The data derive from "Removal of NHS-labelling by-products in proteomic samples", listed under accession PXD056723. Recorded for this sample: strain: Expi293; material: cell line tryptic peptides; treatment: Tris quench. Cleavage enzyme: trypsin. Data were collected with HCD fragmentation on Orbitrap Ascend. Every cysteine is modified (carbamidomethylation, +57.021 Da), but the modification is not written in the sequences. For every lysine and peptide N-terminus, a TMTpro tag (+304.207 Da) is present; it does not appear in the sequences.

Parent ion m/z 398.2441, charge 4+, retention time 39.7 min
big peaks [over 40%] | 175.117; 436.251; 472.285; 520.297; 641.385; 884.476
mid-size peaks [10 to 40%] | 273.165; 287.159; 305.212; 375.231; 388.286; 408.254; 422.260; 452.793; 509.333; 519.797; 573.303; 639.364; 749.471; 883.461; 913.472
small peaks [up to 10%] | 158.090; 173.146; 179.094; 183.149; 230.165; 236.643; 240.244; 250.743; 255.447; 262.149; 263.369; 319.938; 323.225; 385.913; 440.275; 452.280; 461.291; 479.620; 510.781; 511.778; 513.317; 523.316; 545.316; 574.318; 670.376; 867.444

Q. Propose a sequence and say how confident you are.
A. MHLKPISR (prob. 0.99)

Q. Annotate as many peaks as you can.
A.
158.090,y_1-NH3
175.117,y_1
236.643,y_4^2+
262.149,y_2
287.159,b_2^2+
305.212,cleaved tag
375.231,y_3
408.254,a_1
436.251,b_1
452.793,y_5^2+
472.285,y_4
509.333,y_6^2+
545.316,a_2
573.303,b_2

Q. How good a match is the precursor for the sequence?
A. Calculated m/z: 398.2506; error: -16.3 ppm.